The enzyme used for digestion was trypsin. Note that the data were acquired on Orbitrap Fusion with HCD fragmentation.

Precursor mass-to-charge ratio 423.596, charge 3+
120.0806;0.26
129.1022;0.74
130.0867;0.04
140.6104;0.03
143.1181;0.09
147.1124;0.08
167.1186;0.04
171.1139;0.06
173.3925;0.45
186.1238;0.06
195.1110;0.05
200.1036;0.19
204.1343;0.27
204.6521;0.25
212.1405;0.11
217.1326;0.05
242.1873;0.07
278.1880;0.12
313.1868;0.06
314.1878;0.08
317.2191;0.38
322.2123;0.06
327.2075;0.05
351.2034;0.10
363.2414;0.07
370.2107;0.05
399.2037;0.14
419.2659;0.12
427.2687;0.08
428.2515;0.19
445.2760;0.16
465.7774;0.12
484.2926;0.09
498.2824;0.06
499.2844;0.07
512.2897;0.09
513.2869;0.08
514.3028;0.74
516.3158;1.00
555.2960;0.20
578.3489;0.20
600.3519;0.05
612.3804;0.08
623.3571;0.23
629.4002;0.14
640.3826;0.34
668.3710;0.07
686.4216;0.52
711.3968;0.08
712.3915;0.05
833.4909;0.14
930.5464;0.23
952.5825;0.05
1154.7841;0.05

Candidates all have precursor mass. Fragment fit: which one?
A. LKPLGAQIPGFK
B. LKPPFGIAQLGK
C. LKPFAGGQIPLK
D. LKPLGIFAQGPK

B

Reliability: 99%
Peaks accounted for:
120.0806,imm(F)
129.1022,y1-H2O
130.0867,y1-NH3
143.1181,internal GI-CO
147.1124,y1
171.1139,internal GI
186.1238,y2-H2O
200.1036,internal AQ
204.1343,y2
242.1873,b2
313.1868,internal IAQ
317.2191,y3
322.2123,b3-NH3
370.2107,internal GIAQ
399.2037,internal PPFG
419.2659,b4-NH3
427.2687,y4-H2O
428.2515,y4-NH3
445.2760,y4
465.7774,y9++
499.2844,y5-NH3
512.2897,internal PPFGI
514.3028,y10++
516.3158,y5
578.3489,y11++
623.3571,b6-NH3
629.4002,y6
640.3826,b6
686.4216,y7
833.4909,y8
930.5464,y9